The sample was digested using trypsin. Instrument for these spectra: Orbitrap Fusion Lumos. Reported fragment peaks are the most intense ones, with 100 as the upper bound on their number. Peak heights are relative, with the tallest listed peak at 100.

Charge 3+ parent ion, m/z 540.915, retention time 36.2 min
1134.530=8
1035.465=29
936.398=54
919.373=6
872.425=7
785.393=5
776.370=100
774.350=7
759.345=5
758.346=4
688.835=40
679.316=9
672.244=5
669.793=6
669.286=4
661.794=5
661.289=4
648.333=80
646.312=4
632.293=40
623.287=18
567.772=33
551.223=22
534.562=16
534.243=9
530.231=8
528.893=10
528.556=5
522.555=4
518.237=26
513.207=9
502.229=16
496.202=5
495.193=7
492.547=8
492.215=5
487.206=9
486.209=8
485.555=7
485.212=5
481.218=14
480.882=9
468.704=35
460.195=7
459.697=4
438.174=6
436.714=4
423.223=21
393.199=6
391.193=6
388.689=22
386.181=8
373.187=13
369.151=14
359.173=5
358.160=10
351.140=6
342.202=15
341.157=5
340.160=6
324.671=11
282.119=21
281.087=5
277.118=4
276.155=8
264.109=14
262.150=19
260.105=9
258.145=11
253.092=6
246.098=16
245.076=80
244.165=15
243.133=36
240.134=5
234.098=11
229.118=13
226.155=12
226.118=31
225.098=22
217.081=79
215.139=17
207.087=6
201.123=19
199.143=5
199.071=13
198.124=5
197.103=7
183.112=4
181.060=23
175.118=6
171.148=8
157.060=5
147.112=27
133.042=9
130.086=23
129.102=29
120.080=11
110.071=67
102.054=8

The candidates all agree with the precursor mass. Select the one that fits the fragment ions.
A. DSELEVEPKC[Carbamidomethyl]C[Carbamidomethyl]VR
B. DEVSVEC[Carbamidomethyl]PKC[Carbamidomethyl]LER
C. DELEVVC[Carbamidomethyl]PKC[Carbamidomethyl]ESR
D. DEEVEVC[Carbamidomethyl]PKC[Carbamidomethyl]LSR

Select C (DELEVVC[Carbamidomethyl]PKC[Carbamidomethyl]ESR). Matched b and y ions per candidate: 1 for A, 3 for B, 19 for C and 4 for D.

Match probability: 99%
Fragment assignments:
175.12	y1
262.15	y2
391.19	y3
551.22	y4
679.32	y5
340.16	y5^2+
776.37	y6
388.69	y6^2+
936.40	y7
468.70	y7^2+
1035.47	y8
518.24	y8^2+
1134.53	y9
567.77	y9^2+
632.29	y10^2+
688.84	y11^2+
245.08	b2
358.16	b3
487.21	b4
759.35	y6-NH3
919.37	y7-NH3
459.70	y7-H2O^2+
460.20	y7-NH3^2+
623.29	y10-H2O^2+
217.08	a2
171.15	int VV-CO
199.14	int VV
201.12	int EV-CO
215.14	int EL-CO
226.16	int PK
229.12	int EV
243.13	int EL
260.11	int VC[Carbamidomethyl]
342.20	int LEV
359.17	int VVC[Carbamidomethyl]
102.05	immonium E
133.04	immonium C(cam)